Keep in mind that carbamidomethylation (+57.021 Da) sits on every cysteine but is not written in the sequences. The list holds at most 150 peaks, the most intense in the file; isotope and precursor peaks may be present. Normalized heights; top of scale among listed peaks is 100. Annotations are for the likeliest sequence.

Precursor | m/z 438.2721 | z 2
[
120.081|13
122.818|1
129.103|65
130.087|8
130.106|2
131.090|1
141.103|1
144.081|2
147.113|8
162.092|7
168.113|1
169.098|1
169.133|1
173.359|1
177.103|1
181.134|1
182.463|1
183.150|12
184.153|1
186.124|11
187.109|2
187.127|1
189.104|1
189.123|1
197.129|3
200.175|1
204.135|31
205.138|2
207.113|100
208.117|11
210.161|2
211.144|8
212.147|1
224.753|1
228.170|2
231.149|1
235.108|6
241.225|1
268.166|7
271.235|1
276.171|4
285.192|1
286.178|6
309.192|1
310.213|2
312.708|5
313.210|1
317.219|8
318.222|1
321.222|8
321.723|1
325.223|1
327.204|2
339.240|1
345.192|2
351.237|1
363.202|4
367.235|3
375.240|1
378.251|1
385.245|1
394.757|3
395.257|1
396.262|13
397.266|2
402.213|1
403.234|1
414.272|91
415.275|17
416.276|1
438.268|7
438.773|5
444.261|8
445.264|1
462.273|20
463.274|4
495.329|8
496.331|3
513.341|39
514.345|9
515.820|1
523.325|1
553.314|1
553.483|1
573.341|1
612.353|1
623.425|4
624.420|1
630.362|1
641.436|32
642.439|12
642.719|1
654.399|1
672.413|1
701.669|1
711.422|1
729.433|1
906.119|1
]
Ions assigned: Imm-F 120.081; y1-H2O 129.103; y1-NH3 130.087; y1-H2O isotope 130.106; y1-NH3 isotope 131.090; y1 147.113; int(VP-CO) 169.133; int(PL-CO) 183.150; int(PL-CO) isotope 184.153; y2-H2O 186.124; y2-NH3 187.109; y2-H2O isotope 187.127; int(VP) 197.129; int(KV-CO) 200.175; y2 204.135; y2 isotope 205.138; a2 207.113; a2 isotope 208.117; int(PL) 211.144; int(PL) isotope 212.147; int(KV) 228.170; b2 235.108; int(PLG) 268.166; int(FK) 276.171; int(VPL) 310.213; y6-NH3++ 312.708; y6-NH3++ isotope 313.210; y3 317.219; y3 isotope 318.222; y6++ 321.222; y6++ isotope 321.723; int(KVP) 325.223; b3-H2O 345.192; b3 363.202; int(VPLG) 367.235; int(FKV) 375.240; y7++ 394.757; y7++ isotope 395.257; y4-H2O 396.262; y4-H2O isotope 397.266; y4 414.272; y4 isotope 415.275; y4 2nd isotope 416.276; b4-H2O 444.261; b4-H2O isotope 445.264; b4 462.273; b4 isotope 463.274; y5 513.341; y5 isotope 514.345; y6 641.436; y6 isotope 642.439; b6-H2O 654.399; b6 672.413; b7-H2O 711.422; b7 729.433
Match: SFKVPLGK
Certainty: 99%
Modifications: none
Chemical formula: C42H70N10O10
Calculated monoisotopic mass: 874.5276 Da
Organism: Homo sapiens
Precursor neutral mass: 874.530 Da

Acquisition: The origin of the sample is Homo sapiens. The digesting enzyme was trypsin. The data were collected using HCD fragmentation.